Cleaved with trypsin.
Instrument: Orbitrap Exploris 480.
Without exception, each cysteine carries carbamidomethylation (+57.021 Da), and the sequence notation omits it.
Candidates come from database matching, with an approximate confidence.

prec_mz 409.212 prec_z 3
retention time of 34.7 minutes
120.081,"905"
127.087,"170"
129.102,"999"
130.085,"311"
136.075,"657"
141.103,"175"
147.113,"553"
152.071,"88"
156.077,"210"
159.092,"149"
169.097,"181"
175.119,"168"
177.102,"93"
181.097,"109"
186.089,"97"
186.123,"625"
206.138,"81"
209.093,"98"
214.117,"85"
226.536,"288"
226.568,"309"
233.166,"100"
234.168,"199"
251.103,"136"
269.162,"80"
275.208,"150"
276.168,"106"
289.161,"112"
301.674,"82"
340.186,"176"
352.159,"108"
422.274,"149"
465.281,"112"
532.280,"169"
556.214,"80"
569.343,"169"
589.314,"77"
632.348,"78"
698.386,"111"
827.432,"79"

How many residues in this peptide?
Number of residues: 10.

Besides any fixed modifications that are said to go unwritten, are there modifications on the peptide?
No, nothing to report.

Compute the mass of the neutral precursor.
Multiplying (m/z − 1.00728) by 3 gives a neutral mass of 1224.614 Da.

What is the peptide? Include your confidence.
* NVANEEFFKK [0.99]

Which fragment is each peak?
147.113 [y1]; 275.208 [y2]; 422.274 [y3]; 569.343 [y4]; 698.386 [y5]; 827.432 [y6]; 214.117 [b2]; 129.102 [y1-18]; 130.085 [y1-17]; 186.123 [a2]; 120.081 [imm(F)]

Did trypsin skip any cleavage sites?
Missed after K9; count 1.

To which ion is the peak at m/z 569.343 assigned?
Peak m/z 569.343 -> y4: the last 4 residues (FFKK), charge 1+.

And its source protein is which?
Methyl-accepting chemotaxis protein (CBS1_09225, A0ABX5QUQ0), residues 222 to 231.